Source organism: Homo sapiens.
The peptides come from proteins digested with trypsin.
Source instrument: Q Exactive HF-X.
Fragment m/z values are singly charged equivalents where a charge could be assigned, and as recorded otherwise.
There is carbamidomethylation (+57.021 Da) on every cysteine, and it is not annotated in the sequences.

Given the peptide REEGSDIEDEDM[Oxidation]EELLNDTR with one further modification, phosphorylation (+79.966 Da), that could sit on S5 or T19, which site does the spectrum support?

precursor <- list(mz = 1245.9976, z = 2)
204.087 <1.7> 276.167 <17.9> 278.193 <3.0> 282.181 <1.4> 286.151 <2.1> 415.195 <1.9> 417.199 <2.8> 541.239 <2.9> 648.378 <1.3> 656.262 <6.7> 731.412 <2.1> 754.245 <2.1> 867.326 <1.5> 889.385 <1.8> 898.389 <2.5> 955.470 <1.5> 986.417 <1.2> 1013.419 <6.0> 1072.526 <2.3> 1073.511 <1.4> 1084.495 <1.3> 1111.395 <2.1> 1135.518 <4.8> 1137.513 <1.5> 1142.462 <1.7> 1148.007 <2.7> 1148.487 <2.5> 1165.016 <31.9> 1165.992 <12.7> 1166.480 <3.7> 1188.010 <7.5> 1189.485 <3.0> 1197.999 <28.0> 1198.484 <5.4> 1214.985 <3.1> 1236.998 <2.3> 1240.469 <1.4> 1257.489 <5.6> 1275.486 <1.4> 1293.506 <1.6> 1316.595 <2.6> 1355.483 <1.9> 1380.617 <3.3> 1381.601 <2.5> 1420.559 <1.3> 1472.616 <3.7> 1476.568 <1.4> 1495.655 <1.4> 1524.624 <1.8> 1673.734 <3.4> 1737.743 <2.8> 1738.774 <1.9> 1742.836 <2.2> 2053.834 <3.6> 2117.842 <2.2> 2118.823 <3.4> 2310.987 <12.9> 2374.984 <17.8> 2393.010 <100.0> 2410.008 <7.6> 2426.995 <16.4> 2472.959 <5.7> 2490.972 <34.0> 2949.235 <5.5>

The peptide is REEGS[Phospho]DIEDEDM[Oxidation]EELLNDTR, with the modification on S5. S5 fits y2 at 276.167, y11 at 1380.617 and y14 at 1737.743; the alternative, T19, fails to.

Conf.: 99%
Peak annotations:
276.167  y2
286.151  b2
415.195  b3
541.239  b5-98
656.262  b6-98
731.412  y6
754.245  b6
867.326  b7
898.389  b8-98
1013.419  b9-98
1072.526  y9-64
1111.395  b9
1142.462  b10-98
1236.998  prec-18^2
1257.489  b11-98
1316.595  y11-64
1355.483  b11
1380.617  y11
1737.743  y14
2117.842  b18-98